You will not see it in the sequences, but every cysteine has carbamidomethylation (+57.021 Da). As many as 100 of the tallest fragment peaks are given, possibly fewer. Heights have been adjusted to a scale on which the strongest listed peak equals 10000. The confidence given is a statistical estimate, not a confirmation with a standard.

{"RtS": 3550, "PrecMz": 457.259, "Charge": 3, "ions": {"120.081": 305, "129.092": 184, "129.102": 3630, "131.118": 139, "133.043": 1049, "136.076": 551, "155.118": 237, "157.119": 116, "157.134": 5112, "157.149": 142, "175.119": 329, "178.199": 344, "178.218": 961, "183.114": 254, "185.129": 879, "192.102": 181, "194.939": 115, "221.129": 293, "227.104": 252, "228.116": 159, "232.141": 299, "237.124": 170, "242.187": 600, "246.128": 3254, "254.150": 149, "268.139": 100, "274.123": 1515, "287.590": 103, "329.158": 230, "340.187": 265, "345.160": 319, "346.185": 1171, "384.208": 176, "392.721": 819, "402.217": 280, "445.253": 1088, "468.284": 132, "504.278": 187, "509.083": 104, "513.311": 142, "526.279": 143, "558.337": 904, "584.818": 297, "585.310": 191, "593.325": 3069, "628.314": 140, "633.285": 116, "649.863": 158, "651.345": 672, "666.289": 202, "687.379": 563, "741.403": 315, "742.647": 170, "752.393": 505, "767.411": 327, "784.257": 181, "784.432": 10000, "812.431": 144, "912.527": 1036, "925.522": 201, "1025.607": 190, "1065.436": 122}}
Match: ALCLKPELVNGR (uncertain, 50%) / ALCLKPEIVNGR (uncertain, 50%)
The sequence fits with Ile and with Leu.
Observed mass: 1368.755 Da
Ion assignments for the first candidate: y1 = 175.119, y2 = 232.141, y3 = 346.185, y4 = 445.253, y5 = 558.337, y6 = 687.379, y7 = 784.432, y7^2+ = 392.721, y8 = 912.527, y9 = 1025.607, y9^2+ = 513.311, y10^2+ = 593.325, y11^2+ = 649.863, b2 = 185.129, b3 = 345.160, b7 = 812.431, b8 = 925.522, y3-NH3 = 329.158, y7-NH3 = 767.411, y7-NH3^2+ = 384.208, y10-NH3^2+ = 584.818, a2 = 157.134, int PE = 227.104, int LK = 242.187, int LC-CO = 246.128, int LC = 274.123, int PEL = 340.187, int CLK = 402.217, int LKPE = 468.284, Imm-C(cam) = 133.043

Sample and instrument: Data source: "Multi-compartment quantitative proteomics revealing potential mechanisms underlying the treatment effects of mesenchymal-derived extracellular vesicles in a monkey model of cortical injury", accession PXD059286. Source species: Macaca mulatta. The proteins had been digested by trypsin. Mass spectrometer Orbitrap Fusion Lumos, fragmentation HCD.